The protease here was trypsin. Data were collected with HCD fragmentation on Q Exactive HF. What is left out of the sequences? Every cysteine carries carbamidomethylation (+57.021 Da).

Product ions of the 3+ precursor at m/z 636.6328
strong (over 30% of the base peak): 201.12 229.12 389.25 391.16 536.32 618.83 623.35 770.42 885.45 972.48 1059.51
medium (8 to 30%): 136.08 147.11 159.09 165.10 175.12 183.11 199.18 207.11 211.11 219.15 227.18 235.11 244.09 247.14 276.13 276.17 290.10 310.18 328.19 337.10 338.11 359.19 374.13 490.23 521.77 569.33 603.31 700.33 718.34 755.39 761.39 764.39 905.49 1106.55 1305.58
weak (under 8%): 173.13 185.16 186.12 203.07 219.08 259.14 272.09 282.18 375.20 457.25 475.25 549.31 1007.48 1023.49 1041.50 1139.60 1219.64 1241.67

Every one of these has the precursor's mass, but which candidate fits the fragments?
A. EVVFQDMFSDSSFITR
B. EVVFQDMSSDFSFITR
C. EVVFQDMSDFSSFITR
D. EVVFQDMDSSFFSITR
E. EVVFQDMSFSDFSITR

B (EVVFQDMSSDFSFITR).

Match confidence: near certain, 99%
Peaks accounted for: y1 at 175.12 | y2 at 276.17 | y3 at 389.25 | y4 at 536.32 | y5 at 623.35 | y6 at 770.42 | y7 at 885.45 | y8 at 972.48 | y9 at 1059.51 | y11 at 1305.58 | b2 at 229.12 | b3 at 328.19 | b4 at 475.25 | b5 at 603.31 | b6 at 718.34 | y2-NH3 at 259.14 | y3-H2O 2+ at 186.12 | y9-H2O at 1041.50 | b2-H2O at 211.11 | b3-H2O at 310.18 | b4-H2O at 457.25 | b6-H2O at 700.33 | a2 at 201.12 | internal SD at 203.07 | internal FS-CO at 207.11 | internal MS at 219.08 | internal VF-CO at 219.15 | internal FS at 235.11 | internal QD at 244.09 | internal VF at 247.14 | internal SSD-H2O at 272.09 | internal FQ at 276.13 | internal SSD at 290.10 | internal VFQ at 375.20 | internal FQD at 391.16 | internal VFQD at 490.23